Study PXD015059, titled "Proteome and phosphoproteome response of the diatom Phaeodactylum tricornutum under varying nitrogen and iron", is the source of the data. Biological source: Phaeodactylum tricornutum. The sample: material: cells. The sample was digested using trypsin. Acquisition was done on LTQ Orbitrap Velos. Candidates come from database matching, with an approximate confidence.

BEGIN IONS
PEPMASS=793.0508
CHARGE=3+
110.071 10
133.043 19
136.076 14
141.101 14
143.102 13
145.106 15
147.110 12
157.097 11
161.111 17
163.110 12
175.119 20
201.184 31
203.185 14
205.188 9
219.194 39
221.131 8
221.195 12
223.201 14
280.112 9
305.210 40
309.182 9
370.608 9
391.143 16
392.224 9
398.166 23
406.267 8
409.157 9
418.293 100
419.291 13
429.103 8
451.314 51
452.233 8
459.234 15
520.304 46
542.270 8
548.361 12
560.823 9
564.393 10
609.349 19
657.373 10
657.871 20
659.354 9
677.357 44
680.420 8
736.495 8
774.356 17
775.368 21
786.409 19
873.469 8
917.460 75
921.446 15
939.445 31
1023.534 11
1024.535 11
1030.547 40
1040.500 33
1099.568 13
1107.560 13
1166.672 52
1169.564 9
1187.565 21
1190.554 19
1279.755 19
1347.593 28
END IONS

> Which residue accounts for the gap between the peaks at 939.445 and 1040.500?
The interval measures 101.055 and matches threonine (T), residue mass 101.048.

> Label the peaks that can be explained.
175.119 [y1], 677.357 [y7], 939.445 [y9], 1040.500 [y10], 1187.565 [y11], 1347.593 [y12], 406.267 [b1], 520.304 [b2], 917.460 [b6], 1030.547 [b7], 659.354 [y7-H2O], 775.368 [y8-NH3], 921.446 [y9-H2O], 1169.564 [y11-H2O], 391.143 [internal C(cam)FT-H2O], 398.166 [internal PAND], 409.157 [internal C(cam)FT], 133.043 [imm(C(cam))], 305.210 [tag ion]

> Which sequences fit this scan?
(itraq8)-TNPANDIC(cam)FTFN(deam)GTTSGVR
P(correct): 99%

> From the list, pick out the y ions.
y1, y7, y9, y10, y11 and y12.

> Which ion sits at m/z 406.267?
You are looking at b1 at m/z 406.267, which corresponds to the first residue (T), charge 1+.